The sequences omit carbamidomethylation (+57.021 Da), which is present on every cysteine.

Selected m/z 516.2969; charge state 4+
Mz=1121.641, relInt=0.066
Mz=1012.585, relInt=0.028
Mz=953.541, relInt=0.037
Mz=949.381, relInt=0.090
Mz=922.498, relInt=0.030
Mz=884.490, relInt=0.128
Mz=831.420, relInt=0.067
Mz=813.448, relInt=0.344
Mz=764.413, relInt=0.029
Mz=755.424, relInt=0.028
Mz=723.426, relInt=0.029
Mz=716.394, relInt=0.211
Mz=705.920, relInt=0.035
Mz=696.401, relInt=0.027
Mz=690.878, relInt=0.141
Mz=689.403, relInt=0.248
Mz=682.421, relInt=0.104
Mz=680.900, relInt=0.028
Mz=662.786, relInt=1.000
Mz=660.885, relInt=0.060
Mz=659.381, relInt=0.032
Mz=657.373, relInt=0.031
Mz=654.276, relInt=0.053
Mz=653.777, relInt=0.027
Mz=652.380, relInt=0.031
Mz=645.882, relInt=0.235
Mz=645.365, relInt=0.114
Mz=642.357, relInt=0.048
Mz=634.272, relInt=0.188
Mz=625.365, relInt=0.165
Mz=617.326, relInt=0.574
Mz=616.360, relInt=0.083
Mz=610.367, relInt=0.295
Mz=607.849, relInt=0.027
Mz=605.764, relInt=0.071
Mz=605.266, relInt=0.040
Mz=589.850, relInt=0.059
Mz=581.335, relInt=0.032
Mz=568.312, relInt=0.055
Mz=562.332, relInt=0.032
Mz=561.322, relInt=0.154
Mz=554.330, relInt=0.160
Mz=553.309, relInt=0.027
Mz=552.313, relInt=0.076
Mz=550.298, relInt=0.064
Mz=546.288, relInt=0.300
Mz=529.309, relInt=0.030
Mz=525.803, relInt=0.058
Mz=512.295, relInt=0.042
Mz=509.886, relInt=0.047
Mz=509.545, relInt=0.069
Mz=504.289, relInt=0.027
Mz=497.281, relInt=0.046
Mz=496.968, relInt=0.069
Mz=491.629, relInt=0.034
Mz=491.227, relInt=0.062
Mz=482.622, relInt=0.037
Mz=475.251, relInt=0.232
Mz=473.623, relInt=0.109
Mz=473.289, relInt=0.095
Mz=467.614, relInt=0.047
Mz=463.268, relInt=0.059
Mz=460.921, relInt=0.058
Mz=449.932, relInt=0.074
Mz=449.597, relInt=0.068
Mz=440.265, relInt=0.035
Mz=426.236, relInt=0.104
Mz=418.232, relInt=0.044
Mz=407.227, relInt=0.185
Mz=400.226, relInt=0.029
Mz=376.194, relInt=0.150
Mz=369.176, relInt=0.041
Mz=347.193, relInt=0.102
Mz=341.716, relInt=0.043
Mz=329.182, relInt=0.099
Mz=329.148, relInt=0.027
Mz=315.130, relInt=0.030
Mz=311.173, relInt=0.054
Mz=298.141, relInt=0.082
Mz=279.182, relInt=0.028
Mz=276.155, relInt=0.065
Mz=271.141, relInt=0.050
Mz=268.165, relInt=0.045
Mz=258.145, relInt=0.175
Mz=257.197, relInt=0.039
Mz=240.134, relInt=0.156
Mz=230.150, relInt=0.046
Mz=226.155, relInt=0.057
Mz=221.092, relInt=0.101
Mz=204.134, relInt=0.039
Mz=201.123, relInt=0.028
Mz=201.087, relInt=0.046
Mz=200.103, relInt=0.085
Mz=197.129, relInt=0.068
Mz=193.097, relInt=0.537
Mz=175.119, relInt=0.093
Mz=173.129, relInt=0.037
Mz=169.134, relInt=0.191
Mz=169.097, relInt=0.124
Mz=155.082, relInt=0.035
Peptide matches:
  KPAEKKPAAEKAPVAAGAAEK	99%
Formula: C91H156N26O28; Precursor error: +0.1 ppm; Explained intensity: 45%; Backbone bonds with an ion: 16 of 20; Precursor neutral mass: 2061.158 Da
Fragment assignments:
200.103	internal AAG
226.155	b2
240.134	internal PAA
258.145	y2-H2O
268.165	internal APV
271.141	internal AAGA
276.155	y2
279.182	b3-H2O
298.141	internal PAE
329.148	internal GAAE
329.182	y3-H2O
341.716	b6++
347.193	y3
369.176	internal PAAE
407.227	y9++
418.232	y4
426.236	b4
449.597	b13+++
449.932	b13+++ isotope
460.921	y15+++
475.251	y5
482.622	b14+++
525.803	b10++
546.288	y6
554.330	b5
568.312	internal PAAEKA
581.335	b11-NH3++
589.850	b11++
616.360	b12-H2O++
617.326	y7
625.365	b12++
642.357	y14++
645.365	y20+++
682.421	b6
690.878	y15++
716.394	y8
723.426	b14++
813.448	y9
884.490	y10
1012.585	y11

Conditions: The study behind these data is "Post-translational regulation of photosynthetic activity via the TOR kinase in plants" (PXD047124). In terms of species, the sample is from Nicotiana benthamiana. Experimental condition: material: leaf; treatment: vehicle (DMSO). Digestion: trypsin. Instrument used: Q Exactive. Fragmentation used: HCD.